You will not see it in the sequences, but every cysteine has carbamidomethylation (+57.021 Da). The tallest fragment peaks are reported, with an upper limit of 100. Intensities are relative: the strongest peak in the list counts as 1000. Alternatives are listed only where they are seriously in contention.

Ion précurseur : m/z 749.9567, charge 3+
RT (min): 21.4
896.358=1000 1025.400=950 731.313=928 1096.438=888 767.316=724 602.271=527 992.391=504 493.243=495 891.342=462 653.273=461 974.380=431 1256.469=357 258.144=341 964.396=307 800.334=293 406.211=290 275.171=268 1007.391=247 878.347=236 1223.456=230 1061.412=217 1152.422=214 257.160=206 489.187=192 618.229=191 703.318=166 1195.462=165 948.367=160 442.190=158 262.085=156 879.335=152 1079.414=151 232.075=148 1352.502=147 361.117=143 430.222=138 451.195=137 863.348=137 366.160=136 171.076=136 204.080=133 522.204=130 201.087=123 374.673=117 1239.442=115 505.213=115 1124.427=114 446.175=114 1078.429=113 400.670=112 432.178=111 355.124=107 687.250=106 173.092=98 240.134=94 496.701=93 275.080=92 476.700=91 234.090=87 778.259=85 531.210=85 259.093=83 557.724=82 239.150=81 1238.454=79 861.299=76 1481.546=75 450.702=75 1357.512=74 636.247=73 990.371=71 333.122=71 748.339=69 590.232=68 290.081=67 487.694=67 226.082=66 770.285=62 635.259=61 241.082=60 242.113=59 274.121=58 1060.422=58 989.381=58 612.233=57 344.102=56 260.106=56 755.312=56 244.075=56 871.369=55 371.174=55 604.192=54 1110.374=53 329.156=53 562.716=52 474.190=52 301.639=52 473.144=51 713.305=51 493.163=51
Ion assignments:
m/z 275.171: y(2) +QK
m/z 406.211: y(3) +M
m/z 493.243: y(4) +S
m/z 653.273: y(5) +C
m/z 767.316: y(6) +N
m/z 896.358: y(7) +E
m/z 1025.400: y(8) +E
m/z 1096.438: y(9) +A
m/z 1256.469: y(10) +C
m/z 1357.512: y(11) +T
m/z 274.121: b(2) +LC
m/z 430.222: b(3) +R
m/z 602.271: b(5) +GD
m/z 301.639: b(5)++
m/z 731.313: b(6) +E
m/z 366.160: b(6)++
m/z 891.342: b(7) +C
m/z 446.175: b(7)++
m/z 992.391: b(8) +T
m/z 496.701: b(8)++
m/z 1152.422: b(9) +C
m/z 1223.456: b(10) +A
m/z 612.233: b(10)++
m/z 1352.502: b(11) +E
m/z 1481.546: b(12) +E
m/z 257.160: y(2)-H2O
m/z 258.144: y(2)-NH3
m/z 635.259: y(5)-H2O
m/z 636.247: y(5)-NH3
m/z 878.347: y(7)-H2O
m/z 879.335: y(7)-NH3
m/z 1007.391: y(8)-H2O
m/z 1078.429: y(9)-H2O
m/z 1079.414: y(9)-NH3
m/z 1238.454: y(10)-H2O
m/z 1239.442: y(10)-NH3
m/z 713.305: b(6)-H2O
m/z 974.380: b(8)-H2O
m/z 487.694: b(8)-H2O++
m/z 703.318: a(6)
m/z 863.348: a(7)
m/z 964.396: a(8)
m/z 1195.462: a(10)
m/z 1124.427: parent++
m/z 173.092: int(AE-CO)
m/z 201.087: int(AE)
m/z 204.080: int(CA-CO)
m/z 232.075: int(CA)
m/z 234.090: int(CT-CO)
m/z 241.082: int(EE-H2O)
m/z 244.075: int(CT-H2O)
m/z 259.093: int(EE)
m/z 260.106: int(MQ)
m/z 262.085: int(CT)
m/z 275.080: int(NC)
m/z 290.081: int(EC)
m/z 329.156: int(RGD)
m/z 333.122: int(TCA)
m/z 361.117: int(CAE)
m/z 489.187: int(CRGD)
Candidate: LCRGDECTCAEENCSMQK
Posterior probability: 0.99
Modifications: only the fixed ones
Bonds covered: 14 of 17
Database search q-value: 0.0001
Observed mass: 2246.848 Da
Order not shown by the fragments: L1-C2, G4-D5, Q17-K18

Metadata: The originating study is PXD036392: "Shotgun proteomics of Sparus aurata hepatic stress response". Origin (species): Sparus aurata. Recorded for this sample: material: liver; trial: net handling; time: 45 days. The protease used was trypsin. Measured on Q Exactive.